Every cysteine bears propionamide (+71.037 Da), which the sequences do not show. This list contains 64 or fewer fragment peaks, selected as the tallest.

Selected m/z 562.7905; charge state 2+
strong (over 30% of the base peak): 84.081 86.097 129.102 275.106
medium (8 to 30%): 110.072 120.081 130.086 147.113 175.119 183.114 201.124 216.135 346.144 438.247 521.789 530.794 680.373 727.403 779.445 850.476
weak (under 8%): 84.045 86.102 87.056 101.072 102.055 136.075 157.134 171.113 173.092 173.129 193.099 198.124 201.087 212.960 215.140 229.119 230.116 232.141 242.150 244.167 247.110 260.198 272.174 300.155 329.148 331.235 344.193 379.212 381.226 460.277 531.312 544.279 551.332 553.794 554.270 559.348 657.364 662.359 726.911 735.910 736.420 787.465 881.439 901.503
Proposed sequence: [+27.9949]-VM[+15.9949]AVELGPHK, probability 90%
Modified residues: formylation on the N-terminus and oxidation on M2; Calculated monoisotopic mass: 1123.5696 Da; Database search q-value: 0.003; Source protein: L-xylulose reductase (DCXR, Q1JP75); Protein positions: 162-171; Organism: Bos taurus
Fragment assignments:
  147.113 y1
  381.226 y3
  438.247 y4
  551.332 y5
  680.373 y6
  779.445 y7
  850.476 y8
  275.106 b2
  346.144 b3
  129.102 y1-H2O
  130.086 y1-NH3
  662.359 y6-H2O
  247.110 a2
  530.794 precursor-CH4SO 2+
  553.794 precursor-H2O 2+
  300.155 internal AVE
  84.045 imm E-H2O
  84.081 imm K-NH3
  86.097 imm L/I
  102.055 imm E
  110.072 imm H

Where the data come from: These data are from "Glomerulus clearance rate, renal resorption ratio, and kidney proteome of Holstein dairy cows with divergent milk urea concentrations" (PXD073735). The sample is from Bos taurus. Proteolysis was carried out with trypsin. MS instrument: Q Exactive HF.